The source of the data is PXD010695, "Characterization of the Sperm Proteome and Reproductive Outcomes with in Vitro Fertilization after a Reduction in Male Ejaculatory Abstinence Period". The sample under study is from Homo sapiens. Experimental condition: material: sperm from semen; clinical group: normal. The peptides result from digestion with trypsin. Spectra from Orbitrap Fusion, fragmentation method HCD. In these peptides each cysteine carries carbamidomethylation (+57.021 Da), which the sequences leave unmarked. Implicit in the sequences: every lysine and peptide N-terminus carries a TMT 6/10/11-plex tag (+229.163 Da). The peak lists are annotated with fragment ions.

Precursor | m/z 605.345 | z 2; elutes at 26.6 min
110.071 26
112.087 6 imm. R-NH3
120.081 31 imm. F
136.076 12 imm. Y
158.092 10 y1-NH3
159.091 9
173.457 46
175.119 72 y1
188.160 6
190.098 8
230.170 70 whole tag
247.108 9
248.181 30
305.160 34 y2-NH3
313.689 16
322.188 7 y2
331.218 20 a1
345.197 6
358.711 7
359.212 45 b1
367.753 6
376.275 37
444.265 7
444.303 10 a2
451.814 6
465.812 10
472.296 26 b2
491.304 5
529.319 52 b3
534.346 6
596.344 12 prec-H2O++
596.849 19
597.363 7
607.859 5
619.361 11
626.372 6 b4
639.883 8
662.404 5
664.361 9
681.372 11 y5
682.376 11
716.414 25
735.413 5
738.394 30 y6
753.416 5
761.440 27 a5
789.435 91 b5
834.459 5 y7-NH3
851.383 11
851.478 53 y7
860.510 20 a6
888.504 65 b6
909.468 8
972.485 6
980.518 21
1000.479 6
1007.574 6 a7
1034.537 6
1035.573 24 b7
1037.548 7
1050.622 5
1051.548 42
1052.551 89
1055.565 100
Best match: ELGPYVFR (prob. 99%)
Monoisotopic mass: 1208.6756 Da | Cleavages seen: 7 of 7 | Protein match: Regulator of G-protein signaling 22 (RGS22, Q8NE09) | Observed mass: 1208.675 Da | Residues the ladder does not order: none